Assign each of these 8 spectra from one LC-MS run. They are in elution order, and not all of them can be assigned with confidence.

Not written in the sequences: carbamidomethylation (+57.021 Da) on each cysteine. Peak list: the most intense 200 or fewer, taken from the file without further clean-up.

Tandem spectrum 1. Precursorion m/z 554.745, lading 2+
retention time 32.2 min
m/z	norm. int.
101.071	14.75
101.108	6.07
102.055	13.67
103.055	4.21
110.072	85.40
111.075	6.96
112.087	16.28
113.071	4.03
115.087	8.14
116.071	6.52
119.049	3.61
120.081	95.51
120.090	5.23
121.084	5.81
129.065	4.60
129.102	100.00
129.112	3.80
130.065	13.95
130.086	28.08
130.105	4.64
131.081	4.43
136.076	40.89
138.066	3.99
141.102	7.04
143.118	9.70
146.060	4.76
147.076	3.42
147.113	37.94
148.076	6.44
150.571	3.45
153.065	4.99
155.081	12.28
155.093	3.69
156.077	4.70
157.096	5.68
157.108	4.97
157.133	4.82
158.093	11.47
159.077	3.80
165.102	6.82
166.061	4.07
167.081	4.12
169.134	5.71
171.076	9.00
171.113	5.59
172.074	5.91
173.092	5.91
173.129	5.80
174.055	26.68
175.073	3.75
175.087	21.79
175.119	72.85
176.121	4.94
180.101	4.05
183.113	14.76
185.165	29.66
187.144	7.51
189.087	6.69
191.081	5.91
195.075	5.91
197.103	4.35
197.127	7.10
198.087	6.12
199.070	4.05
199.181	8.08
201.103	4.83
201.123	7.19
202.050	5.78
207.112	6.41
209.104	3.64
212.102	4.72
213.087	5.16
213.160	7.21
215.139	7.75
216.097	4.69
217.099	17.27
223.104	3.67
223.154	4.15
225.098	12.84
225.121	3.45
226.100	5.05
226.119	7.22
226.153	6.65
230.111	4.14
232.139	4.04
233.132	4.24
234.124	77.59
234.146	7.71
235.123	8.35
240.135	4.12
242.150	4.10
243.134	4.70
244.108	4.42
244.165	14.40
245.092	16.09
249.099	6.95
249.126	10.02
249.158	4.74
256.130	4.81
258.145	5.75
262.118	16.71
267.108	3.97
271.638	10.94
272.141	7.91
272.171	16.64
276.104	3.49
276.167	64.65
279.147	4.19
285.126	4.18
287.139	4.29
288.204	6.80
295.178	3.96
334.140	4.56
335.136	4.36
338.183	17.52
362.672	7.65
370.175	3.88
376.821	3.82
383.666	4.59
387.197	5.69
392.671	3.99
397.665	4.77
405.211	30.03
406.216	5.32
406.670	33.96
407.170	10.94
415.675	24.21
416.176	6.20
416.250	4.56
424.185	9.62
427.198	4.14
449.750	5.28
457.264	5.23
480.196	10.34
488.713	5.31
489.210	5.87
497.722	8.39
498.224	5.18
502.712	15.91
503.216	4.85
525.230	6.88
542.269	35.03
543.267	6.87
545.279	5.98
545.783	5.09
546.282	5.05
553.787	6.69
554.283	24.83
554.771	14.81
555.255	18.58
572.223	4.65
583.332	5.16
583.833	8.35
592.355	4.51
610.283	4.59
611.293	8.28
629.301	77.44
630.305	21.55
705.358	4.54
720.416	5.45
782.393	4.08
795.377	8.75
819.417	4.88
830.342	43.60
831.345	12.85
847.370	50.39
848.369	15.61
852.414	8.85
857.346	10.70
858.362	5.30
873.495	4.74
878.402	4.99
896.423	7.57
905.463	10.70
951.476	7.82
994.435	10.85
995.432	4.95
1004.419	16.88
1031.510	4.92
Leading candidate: NFW[+31.9898]SHETR (prob. 90%)
Calculated monoisotopic mass: 1107.4734 Da
Observed mass: 1107.475 Da
Annotation: 175.119 y1 +R | 276.167 y2 +T | 405.211 y3 +E | 542.269 y4 +H | 271.638 y4 2+ | 629.301 y5 +S | 847.370 y6 +W[+31.9898] | 424.185 y6 2+ | 994.435 y7 +F | 497.722 y7 2+ | 262.118 b2 +NF | 157.108 y1-H2O | 158.093 y1-NH3 | 387.197 y3-H2O | 611.293 y5-H2O | 830.342 y6-NH3 | 415.675 y6-NH3 2+ | 488.713 y7-H2O 2+ | 489.210 y7-NH3 2+ | 244.108 b2-H2O | 245.092 b2-NH3 | 234.124 a2 | 197.103 int(SH-CO) | 225.098 int(SH) | 249.099 int(HE-H2O) | 267.108 int(HE) | 102.055 immonium E | 110.072 immonium H | 112.087 immonium R-NH3 | 120.081 immonium F | 129.112 immonium R | 111.075 immonium H M+1 | 121.084 immonium F M+1 | 176.121 y1 M+1 | 226.100 int(SH) M+1 | 272.141 y4 2+ M+1 | 406.216 y3 M+1 | 416.176 y6-NH3 2+ M+1 | 498.224 y7 2+ M+1 | 543.267 y4 M+1 | 630.305 y5 M+1 | 831.345 y6-NH3 M+1 | 848.369 y6 M+1 | 995.432 y7 M+1

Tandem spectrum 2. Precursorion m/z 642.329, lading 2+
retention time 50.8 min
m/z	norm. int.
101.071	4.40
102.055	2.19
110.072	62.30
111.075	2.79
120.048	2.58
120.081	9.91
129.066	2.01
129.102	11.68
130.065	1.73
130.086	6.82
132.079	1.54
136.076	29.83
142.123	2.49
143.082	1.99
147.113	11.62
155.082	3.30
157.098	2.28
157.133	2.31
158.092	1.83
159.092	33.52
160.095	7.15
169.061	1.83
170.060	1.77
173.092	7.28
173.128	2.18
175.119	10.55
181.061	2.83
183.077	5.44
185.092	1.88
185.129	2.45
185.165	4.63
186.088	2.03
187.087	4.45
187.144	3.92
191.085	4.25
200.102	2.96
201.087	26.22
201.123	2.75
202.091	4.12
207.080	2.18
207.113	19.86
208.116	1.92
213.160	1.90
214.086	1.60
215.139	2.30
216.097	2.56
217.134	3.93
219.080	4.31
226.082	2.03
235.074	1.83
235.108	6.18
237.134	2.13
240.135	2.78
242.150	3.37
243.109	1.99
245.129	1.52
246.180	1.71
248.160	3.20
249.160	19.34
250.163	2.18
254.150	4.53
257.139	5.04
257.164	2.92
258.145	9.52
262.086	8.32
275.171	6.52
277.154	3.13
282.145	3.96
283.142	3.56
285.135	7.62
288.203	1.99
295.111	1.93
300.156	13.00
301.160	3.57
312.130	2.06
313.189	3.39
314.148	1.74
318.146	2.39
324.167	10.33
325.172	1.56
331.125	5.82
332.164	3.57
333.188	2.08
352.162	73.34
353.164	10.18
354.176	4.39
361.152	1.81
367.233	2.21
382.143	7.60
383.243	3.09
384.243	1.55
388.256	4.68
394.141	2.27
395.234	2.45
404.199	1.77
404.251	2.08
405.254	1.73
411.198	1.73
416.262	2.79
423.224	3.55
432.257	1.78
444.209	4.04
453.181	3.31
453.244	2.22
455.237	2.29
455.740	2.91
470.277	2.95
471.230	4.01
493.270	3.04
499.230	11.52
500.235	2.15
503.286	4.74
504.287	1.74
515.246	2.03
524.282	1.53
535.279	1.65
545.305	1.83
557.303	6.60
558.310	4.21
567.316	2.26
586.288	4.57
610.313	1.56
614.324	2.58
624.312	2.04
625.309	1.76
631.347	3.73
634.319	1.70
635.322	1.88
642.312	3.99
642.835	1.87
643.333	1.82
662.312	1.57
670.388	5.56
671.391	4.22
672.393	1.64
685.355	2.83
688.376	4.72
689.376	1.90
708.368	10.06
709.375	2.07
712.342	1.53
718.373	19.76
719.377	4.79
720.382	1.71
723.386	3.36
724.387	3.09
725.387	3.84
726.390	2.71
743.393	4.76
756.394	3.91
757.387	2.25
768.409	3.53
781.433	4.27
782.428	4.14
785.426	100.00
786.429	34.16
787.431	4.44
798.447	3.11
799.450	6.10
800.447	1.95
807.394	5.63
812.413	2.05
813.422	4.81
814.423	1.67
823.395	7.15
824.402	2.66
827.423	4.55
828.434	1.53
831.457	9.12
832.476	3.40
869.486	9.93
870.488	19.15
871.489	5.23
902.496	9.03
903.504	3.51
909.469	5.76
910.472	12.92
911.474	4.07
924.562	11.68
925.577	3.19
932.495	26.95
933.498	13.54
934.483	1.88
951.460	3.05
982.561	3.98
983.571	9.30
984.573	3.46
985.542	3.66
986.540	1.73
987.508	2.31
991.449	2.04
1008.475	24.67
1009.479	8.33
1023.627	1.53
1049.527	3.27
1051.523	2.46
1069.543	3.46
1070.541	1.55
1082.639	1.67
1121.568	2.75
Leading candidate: [+27.9949]-SVHFPGQAVGTR (prob. 65%) or S[+27.9949]VHFPGQAVGTR (prob. 20%)
The peaks do not settle the modification site.
Observed mass: 1282.643 Da
Annotation, taking the likeliest candidate: 175.119 y1 +R | 333.188 y3 +GT | 432.257 y4 +V | 503.286 y5 +A | 631.347 y6 +Q | 688.376 y7 +G | 785.426 y8 +P | 932.495 y9 +F | 1069.543 y10 +H | 535.279 y10 2+ | 352.162 b3 +[+27.9949]-SVH | 499.230 b4 +F | 951.460 b9 | 1008.475 b10 +G | 158.092 y1-NH3 | 614.324 y6-NH3 | 768.409 y8-NH3 | 1051.523 y10-H2O | 318.146 b6-H2O 2+ | 991.449 b10-NH3 | 324.167 a3 | 240.135 int(VGT-H2O) | 258.145 int(VGT) | 283.142 int(PGQ) | 354.176 int(PGQA) | 453.244 int(PGQAV) | 101.071 immonium Q | 110.072 immonium H | 120.081 immonium F | 111.075 immonium H M+1 | 325.172 a3 M+1 | 353.164 b3 M+1 | 500.235 b4 M+1 | 504.287 y5 M+1 | 689.376 y7 M+1 | 786.429 y8 M+1 | 787.431 y8 M+2 | 933.498 y9 M+1 | 1009.479 b10 M+1 | 1070.541 y10 M+1

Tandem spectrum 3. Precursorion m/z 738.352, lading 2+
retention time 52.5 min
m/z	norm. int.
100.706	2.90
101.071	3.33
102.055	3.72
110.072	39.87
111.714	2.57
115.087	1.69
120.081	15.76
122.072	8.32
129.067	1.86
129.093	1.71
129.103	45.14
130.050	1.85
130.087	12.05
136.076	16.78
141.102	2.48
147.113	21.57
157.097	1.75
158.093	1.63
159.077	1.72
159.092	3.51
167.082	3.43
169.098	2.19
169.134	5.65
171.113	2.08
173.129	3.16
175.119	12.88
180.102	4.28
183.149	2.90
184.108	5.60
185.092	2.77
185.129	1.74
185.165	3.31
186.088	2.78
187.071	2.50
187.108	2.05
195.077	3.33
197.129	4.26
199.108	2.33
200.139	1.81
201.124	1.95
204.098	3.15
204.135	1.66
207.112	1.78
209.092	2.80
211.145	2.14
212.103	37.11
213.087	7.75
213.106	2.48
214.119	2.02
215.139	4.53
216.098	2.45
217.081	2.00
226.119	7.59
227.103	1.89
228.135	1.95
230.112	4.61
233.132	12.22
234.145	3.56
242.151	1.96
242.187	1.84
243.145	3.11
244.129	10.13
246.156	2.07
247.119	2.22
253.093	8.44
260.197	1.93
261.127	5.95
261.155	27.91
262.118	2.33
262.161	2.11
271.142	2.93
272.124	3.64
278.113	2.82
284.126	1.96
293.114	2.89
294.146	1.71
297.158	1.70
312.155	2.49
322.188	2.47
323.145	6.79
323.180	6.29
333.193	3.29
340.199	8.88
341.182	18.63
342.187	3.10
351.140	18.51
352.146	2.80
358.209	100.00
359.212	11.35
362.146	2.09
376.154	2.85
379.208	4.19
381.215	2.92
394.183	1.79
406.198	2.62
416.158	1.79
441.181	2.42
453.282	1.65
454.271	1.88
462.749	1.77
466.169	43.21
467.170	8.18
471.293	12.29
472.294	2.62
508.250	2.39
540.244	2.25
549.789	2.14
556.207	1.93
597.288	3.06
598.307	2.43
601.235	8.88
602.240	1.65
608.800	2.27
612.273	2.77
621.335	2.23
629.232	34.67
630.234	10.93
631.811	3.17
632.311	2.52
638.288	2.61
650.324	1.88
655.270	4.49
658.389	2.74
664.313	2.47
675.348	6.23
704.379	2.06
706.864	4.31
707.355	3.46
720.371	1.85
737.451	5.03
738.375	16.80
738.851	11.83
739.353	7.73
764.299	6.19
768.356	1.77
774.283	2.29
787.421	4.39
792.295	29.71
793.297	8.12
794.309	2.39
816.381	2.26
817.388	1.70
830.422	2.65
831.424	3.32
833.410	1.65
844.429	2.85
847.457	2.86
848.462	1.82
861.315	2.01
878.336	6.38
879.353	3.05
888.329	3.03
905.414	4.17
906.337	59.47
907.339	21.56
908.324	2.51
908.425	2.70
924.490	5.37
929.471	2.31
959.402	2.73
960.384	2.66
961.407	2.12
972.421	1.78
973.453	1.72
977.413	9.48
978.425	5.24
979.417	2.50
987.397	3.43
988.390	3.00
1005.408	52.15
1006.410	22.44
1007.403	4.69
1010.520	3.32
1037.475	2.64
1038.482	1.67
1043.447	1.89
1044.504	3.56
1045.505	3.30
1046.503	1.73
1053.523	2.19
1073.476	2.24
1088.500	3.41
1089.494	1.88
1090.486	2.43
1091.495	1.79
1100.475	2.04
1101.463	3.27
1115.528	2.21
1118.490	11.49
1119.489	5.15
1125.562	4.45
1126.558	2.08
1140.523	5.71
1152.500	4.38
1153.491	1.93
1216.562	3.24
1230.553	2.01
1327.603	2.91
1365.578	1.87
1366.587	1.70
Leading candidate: [+27.9949]-GGAHDYYNVLPNK (prob. 80%)
Observed mass: 1474.689 Da
Annotation: 147.113 y1 +K | 261.155 y2 +N | 358.209 y3 +P | 471.293 y4 +L | 1125.562 y9 | 631.811 y10 2+ +H | 351.140 b4 | 466.169 b5 +D | 629.232 b6 +Y | 792.295 b7 +Y | 906.337 b8 +N | 1005.408 b9 +V | 1118.490 b10 +L | 129.103 y1-H2O | 130.087 y1-NH3 | 243.145 y2-H2O | 244.129 y2-NH3 | 340.199 y3-H2O | 341.182 y3-NH3 | 453.282 y4-H2O | 454.271 y4-NH3 | 774.283 b7-H2O | 888.329 b8-H2O | 987.397 b9-H2O | 1100.475 b10-H2O | 1101.463 b10-NH3 | 186.088 a3 | 323.145 a4 | 601.235 a6 | 764.299 a7 | 977.413 a9 | 101.071 int(GA-CO) | 129.067 int(GA) | 183.149 int(LP-CO) | 184.108 int(PN-CO) | 211.145 int(LP) | 212.103 int(PN) | 214.119 int(NV) | 253.093 int(HD) | 278.113 int(YN) | 416.158 int(HDY) | 540.244 int(YYNV) | 556.207 int(DYYN) | 110.072 immonium H | 136.076 immonium Y | 213.106 int(PN) M+1 | 262.161 y2 M+1 | 342.187 y3-NH3 M+1 | 352.146 b4 M+1 | 359.212 y3 M+1 | 467.170 b5 M+1 | 472.294 y4 M+1 | 602.240 a6 M+1 | 630.234 b6 M+1 | 632.311 y10 2+ M+1 | 793.297 b7 M+1 | 907.339 b8 M+1 | 978.425 a9 M+1 | 1006.410 b9 M+1 | 1119.489 b10 M+1 | 1126.558 y9 M+1

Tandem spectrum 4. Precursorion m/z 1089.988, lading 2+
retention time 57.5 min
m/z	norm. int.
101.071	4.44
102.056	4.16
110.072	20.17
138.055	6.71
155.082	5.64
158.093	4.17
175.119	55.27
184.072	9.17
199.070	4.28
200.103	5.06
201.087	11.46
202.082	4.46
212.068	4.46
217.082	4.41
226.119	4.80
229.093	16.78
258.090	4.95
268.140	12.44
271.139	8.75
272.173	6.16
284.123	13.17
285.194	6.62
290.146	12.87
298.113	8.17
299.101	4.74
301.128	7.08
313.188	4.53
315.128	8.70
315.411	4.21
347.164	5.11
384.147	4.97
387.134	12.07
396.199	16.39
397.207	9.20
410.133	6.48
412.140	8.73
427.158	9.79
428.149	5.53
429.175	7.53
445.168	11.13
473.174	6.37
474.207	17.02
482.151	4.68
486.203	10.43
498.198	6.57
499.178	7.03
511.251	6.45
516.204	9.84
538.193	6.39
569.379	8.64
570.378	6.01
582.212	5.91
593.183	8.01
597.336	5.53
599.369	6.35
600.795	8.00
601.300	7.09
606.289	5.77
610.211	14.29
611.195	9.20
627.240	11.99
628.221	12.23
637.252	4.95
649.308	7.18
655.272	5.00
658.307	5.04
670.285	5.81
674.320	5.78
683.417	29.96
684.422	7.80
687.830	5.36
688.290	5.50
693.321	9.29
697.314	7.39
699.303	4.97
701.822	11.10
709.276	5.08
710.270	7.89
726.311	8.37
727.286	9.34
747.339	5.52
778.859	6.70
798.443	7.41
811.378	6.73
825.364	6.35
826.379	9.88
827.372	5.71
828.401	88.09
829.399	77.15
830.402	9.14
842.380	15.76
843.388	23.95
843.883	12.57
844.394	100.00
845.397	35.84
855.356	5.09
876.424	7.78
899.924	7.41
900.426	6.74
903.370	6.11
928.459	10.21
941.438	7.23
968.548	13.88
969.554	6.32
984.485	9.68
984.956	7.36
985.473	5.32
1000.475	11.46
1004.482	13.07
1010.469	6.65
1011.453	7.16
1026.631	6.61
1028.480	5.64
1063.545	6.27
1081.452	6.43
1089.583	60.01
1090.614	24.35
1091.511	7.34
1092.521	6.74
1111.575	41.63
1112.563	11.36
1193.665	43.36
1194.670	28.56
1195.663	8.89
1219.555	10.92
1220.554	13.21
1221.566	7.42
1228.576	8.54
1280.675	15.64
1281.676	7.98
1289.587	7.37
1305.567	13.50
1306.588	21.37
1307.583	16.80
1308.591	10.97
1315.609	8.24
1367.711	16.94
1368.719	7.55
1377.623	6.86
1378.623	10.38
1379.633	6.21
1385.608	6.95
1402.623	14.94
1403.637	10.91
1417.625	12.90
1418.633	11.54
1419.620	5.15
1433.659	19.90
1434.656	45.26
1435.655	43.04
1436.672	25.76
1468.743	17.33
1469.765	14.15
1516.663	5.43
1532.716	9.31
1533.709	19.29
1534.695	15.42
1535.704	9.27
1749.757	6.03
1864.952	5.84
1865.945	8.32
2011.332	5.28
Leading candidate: AENNSEVGASGYGVP[+15.9949]GPTWDR (prob. 50%) or AENNSEVGASGYGVPGPTW[+15.9949]DR (prob. 15%)
The peaks do not settle the modification site.
Observed mass: 2177.961 Da
Annotation, taking the likeliest candidate: 175.119 y1 +R | 290.146 y2 +D | 674.320 y5 +PTW | 844.394 y7 +P[+15.9949]G | 1000.475 y9 +GV | 1220.554 y11 +GY | 1378.623 y13 +AS | 201.087 b2 +AE | 315.128 b3 +N | 429.175 b4 +N | 516.204 b5 +S | 158.093 y1-NH3 | 826.379 y7-H2O | 827.372 y7-NH3 | 1289.587 y12-H2O | 1417.625 y14-H2O | 412.140 b4-NH3 | 498.198 b5-H2O | 499.178 b5-NH3 | 627.240 b6-H2O | 628.221 b6-NH3 | 726.311 b7-H2O | 727.286 b7-NH3 | 855.356 b9-NH3 | 1081.452 p-NH3 2+ | 445.168 int(ENNS) | 670.285 int(P[+15.9949]GPTWD) | 102.056 immonium E | 845.397 y7 M+1 | 1221.566 y11 M+1 | 1379.633 y13 M+1 | 1418.633 y14-H2O M+1

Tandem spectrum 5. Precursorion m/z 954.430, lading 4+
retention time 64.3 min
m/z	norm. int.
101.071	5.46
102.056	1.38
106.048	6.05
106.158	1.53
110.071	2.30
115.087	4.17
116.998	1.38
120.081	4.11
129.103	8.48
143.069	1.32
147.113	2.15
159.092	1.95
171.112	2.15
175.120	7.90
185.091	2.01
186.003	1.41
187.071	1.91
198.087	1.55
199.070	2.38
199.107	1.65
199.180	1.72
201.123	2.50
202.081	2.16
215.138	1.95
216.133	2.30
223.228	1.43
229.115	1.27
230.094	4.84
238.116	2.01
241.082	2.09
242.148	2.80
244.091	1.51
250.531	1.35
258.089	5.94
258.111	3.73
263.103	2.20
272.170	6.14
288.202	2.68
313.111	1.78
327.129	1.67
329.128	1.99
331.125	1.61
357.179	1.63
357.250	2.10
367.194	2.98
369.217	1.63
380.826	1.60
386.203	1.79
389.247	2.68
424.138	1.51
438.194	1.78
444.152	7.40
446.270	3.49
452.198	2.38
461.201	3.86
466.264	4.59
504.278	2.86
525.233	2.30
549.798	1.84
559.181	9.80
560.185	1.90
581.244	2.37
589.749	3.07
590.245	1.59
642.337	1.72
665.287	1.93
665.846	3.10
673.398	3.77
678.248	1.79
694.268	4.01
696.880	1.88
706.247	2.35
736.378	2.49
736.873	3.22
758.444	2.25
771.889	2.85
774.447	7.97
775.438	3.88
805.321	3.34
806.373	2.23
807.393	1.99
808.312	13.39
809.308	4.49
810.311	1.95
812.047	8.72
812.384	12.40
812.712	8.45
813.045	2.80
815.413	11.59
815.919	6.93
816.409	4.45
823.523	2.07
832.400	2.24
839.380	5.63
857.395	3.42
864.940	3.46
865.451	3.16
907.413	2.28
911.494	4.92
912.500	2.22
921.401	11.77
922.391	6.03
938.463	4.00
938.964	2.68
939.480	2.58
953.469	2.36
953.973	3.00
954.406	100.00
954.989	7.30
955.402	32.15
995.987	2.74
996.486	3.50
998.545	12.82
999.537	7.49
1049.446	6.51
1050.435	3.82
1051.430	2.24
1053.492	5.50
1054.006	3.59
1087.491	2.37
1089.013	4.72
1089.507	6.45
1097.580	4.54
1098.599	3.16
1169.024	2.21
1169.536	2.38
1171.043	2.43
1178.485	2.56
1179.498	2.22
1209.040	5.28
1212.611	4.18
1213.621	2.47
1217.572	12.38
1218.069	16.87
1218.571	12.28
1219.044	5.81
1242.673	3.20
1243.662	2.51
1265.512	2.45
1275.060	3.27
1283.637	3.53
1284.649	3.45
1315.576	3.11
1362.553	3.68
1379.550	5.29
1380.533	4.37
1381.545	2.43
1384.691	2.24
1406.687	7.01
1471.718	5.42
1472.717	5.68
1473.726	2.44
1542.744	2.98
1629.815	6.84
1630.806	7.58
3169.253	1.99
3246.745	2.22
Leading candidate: KSM[+15.9949]SEDGGLQESN[+0.9840]PCADDFVSASTADVSHTNLGTIR isolated at M+1 (prob. 60%) or KSM[+15.9949]SEDGGLQESNPCADDFVSASTADVSHTNLGTIR isolated at M+2 (prob. 30%)
Deamidation and a 13C precursor both add about 1 Da.
Observed mass: 3813.691 Da (M+1 peak)
Annotation, taking the likeliest candidate: 175.120 y1 +R | 288.202 y2 +I | 389.247 y3 +T | 446.270 y4 +G | 673.398 y6 +NL | 774.447 y7 +T | 911.494 y8 +H | 998.545 y9 +S | 1097.580 y10 +V | 1212.611 y11 +D | 1283.637 y12 +A | 642.337 y12 2+ | 1384.691 y13 +T | 1471.718 y14 +S | 736.378 y14 2+ | 771.889 y15 2+ +A | 1629.815 y16 +S | 815.413 y16 2+ | 864.940 y17 2+ +V | 938.463 y18 2+ +F | 995.987 y19 2+ +D | 1053.492 y20 2+ +D | 1089.013 y21 2+ +A | 1169.024 y22 2+ +C | 1217.572 y23 2+ +P | 812.047 y23 3+ | 1275.060 y24 2+ +N[+0.9840] | 216.133 b2 +KS | 694.268 b6 | 808.312 b8 +GG | 921.401 b9 +L | 461.201 b9 2+ | 1049.446 b10 +Q | 525.233 b10 2+ | 1178.485 b11 +E | 589.749 b11 2+ | 1265.512 b12 +S | 1380.533 b13 +N[+0.9840] | 1209.040 y23-NH3 2+ | 199.107 b2-NH3 | 386.203 b4-CH4SO | 857.395 b9-CH4SO | 452.198 b9-H2O 2+ | 581.244 b11-NH3 2+ | 1362.553 b13-H2O | 171.112 int(GL) | 187.071 int(AD) | 215.138 int(TI) | 230.094 int(PC-CO) | 242.148 int(LQ) | 258.089 int(PC) | 263.103 int(DF) | 329.128 int(PCA) | 444.152 int(N[+0.9840]PCA) | 559.181 int(PCADD) | 706.247 int(PCADDF) | 101.071 immonium Q | 102.056 immonium E | 110.071 immonium H | 120.081 immonium F | 560.185 int(PCADD) M+1 | 590.245 b11 2+ M+1 | 812.384 y23 3+ M+1 | 812.712 y23 3+ M+2 | 813.045 y23 3+ M+3 | 815.919 y16 2+ M+1 | 912.500 y8 M+1 | 938.964 y18 2+ M+1 | 996.486 y19 2+ M+1 | 1089.507 y21 2+ M+1 | 1179.498 b11 M+1 | 1213.621 y11 M+1 | 1218.069 y23 2+ M+1 | 1218.571 y23 2+ M+2 | 1284.649 y12 M+1 | 1381.545 b13 M+1 | 1472.717 y14 M+1 | 1473.726 y14 M+2 | 1630.806 y16 M+1

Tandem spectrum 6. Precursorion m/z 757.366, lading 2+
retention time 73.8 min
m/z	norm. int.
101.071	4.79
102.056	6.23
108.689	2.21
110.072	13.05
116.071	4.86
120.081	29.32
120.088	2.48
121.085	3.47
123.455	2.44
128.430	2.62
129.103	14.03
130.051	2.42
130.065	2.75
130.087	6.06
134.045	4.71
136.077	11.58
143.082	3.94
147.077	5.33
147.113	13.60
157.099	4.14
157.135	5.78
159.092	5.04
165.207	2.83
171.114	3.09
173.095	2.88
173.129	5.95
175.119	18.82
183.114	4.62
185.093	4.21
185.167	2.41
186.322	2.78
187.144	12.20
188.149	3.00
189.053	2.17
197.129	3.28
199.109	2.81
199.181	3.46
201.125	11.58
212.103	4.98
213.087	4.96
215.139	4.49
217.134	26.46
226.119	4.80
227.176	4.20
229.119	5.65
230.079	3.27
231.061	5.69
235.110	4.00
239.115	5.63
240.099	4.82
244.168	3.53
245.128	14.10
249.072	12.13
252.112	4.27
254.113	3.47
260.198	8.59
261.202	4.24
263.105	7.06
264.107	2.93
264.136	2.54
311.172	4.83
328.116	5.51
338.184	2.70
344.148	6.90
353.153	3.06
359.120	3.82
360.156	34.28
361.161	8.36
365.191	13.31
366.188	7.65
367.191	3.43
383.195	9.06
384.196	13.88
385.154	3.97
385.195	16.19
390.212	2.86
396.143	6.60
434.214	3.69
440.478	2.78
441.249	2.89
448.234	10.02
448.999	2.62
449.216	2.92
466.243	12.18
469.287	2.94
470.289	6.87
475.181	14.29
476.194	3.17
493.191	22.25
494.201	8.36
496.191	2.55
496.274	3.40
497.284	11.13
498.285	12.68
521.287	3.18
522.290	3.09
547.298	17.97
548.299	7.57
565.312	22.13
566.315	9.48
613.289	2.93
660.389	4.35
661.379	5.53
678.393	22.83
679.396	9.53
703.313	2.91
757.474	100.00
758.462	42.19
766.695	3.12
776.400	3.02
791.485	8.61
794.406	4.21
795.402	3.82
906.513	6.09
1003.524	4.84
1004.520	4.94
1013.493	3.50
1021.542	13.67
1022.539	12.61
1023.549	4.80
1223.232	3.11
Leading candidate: INHTVILDDPFDD (prob. 99%)
Calculated monoisotopic mass: 1512.7096 Da
Observed mass: 1512.717 Da
Annotation: 134.045 y1 +D | 249.072 y2 +D | 396.143 y3 +F | 493.191 y4 +P | 365.191 b3 +INH | 466.243 b4 +T | 565.312 b5 +V | 678.393 b6 +I | 791.485 b7 +L | 906.513 b8 +D | 1021.542 b9 +D | 231.061 y2-H2O | 475.181 y4-H2O | 448.234 b4-H2O | 449.216 b4-NH3 | 547.298 b5-H2O | 660.389 b6-H2O | 661.379 b6-NH3 | 1003.524 b9-H2O | 1004.520 b9-NH3 | 328.116 int(DDP) | 338.184 int(HTV) | 344.148 int(LDD) | 360.156 int(DPF) | 110.072 immonium H | 120.081 immonium F | 121.085 immonium F M+1 | 361.161 int(DPF) M+1 | 548.299 b5-H2O M+1 | 566.315 b5 M+1 | 679.396 b6 M+1 | 1022.539 b9 M+1 | 1023.549 b9 M+2

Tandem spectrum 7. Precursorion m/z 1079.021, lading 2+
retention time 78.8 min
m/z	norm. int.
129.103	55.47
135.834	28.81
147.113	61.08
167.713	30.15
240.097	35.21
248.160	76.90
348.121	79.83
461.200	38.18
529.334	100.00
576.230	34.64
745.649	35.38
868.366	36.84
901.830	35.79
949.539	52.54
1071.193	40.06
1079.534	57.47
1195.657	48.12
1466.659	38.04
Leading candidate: [+27.9949]-FGDLDEQEFVYKEPAITK (prob. 40%)
Observed mass: 2156.027 Da
Annotation: 147.113 y1 +K | 248.160 y2 +T | 529.334 y5 +PAI | 949.539 y8 +YKE | 1195.657 y10 +FV | 348.121 b3 +[+27.9949]-FGD | 461.200 b4 +L | 576.230 b5 +D | 129.103 y1-H2O

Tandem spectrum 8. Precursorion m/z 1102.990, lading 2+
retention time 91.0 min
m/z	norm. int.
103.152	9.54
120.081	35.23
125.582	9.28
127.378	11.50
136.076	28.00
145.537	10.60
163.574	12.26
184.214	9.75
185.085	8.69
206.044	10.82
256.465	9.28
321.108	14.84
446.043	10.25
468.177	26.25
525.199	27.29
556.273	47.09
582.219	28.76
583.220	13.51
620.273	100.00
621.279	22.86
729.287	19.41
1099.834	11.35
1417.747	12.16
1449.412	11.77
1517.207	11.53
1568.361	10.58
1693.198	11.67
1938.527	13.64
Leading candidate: [+27.9949]-EYFGGFGEVESIELPM[+15.9949]DNK (prob. 40%)
Observed mass: 2203.965 Da
Annotation: 620.273 y5 | 321.108 b2 +[+27.9949]-EY | 468.177 b3 +F | 525.199 b4 +G | 582.219 b5 +G | 729.287 b6 +F | 556.273 y5-CH4SO | 120.081 immonium F | 136.076 immonium Y | 583.220 b5 M+1 | 621.279 y5 M+1

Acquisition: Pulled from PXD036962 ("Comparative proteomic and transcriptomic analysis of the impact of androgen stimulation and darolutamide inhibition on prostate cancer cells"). Source species: Homo sapiens. Androgen-sensitive VCaP prostate cancer cells were stimulated with the synthetic androgen R1881 and treated with the AR antagonist darolutamide, and profiled by label-free proteomics at two time points. The study compares protein responses with transcript responses to androgen stimulation and AR inhibition. Experimental condition: strain: VCaP; material: prostate cancer cell line. Enzymatic digestion was performed using trypsin. Mass spectrometer: Q Exactive Plus. Fragmentation method: HCD.